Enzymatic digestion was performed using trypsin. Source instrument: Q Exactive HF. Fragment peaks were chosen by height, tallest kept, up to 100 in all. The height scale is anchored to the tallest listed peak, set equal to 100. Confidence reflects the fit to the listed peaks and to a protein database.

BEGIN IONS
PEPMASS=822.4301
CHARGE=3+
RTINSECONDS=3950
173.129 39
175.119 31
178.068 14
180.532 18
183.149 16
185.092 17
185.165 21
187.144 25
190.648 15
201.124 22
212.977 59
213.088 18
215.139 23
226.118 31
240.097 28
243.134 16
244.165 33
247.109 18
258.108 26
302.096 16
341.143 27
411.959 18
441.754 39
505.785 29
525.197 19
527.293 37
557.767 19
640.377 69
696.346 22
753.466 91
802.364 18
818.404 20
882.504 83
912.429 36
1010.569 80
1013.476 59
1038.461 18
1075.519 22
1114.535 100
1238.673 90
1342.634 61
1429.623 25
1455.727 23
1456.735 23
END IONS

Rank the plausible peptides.
1. RIQEIIEQLDITTSEYEKEK, 99%

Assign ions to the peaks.
y7 (912.43), y8 (1013.48), y9 (1114.54), y9(2+) (557.77), y11 (1342.63), y12 (1455.73), b4 (527.29), b5 (640.38), b6 (753.47), b7 (882.50), b7(2+) (441.75), b8 (1010.57), b8(2+) (505.79), b10 (1238.67), int IT-CO (187.14), int IT (215.14), int QE-H2O (240.10), int EI (243.13), int QE (258.11), y12+i (1456.74)